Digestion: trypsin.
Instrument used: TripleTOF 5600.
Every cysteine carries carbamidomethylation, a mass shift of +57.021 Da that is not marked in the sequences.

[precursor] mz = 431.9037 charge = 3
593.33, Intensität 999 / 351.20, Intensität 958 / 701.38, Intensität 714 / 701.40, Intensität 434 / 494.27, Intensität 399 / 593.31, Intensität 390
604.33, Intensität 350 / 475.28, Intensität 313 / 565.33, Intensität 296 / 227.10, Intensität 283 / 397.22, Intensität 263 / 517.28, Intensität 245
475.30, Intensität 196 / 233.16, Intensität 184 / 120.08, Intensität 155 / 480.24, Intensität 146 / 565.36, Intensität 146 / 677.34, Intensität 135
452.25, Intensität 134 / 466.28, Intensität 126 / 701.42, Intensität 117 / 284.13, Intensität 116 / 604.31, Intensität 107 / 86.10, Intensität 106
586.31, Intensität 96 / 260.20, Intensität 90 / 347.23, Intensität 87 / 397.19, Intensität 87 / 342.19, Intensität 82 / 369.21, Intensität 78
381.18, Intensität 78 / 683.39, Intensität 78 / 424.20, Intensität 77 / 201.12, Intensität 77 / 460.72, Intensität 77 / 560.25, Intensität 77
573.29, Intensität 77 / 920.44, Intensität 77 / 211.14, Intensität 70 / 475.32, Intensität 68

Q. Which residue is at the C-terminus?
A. Lysine (K).

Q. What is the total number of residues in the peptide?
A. 13 residues in total.

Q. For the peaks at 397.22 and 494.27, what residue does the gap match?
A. That is a gap of 97.05, so it matches proline (P) (residue mass 97.05).

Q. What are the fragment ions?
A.
ion	m/z
y2 +LK	260.20
y3 +S	347.23
y5 +GA	475.30
y6 +E	604.33
y7 +P	701.38
y7^2	351.20
b2 +LP	211.14
b4 +EG	397.22
b5 +P	494.27
b6 +V	593.33
y4-17^2	201.12
y6-18	586.31
y7-18	683.39
y7-18^2	342.19
PEG internal	284.13
PEGP internal	381.18
PEGPV internal	480.24
imm L/I	86.10

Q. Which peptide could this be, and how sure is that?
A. {"LPEGPVPEGASLK": "99%"}